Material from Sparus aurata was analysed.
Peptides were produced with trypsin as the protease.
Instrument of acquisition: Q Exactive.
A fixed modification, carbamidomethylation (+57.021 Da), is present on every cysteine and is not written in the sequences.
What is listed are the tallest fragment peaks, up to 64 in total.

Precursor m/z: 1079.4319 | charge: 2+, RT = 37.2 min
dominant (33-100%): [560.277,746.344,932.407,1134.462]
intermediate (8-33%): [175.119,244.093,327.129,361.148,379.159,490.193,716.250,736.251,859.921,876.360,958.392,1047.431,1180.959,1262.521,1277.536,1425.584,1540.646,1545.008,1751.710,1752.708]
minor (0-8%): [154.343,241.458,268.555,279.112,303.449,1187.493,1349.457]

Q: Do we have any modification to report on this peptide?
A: No, nothing to report.

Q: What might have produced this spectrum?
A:
- GGEYPDNYQSDGEGEPGSGSR (high, 99%)

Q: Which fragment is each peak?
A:
175.12 y1
244.09 b3
327.13 int PDN
361.15 int YQS-H2O
379.16 int YQS
490.19 int YPDN
560.28 y6
716.25 b7-NH3
746.34 y8
876.36 y17(2+)
932.41 y10
1047.43 y11
1134.46 y12
1262.52 y13
1425.58 y14
1751.71 y17
1752.71 y17 iso1

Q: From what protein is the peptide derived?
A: Y box binding protein 1 (YBX1, A0A671THS3), residues 120 to 140.

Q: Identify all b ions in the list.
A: b3.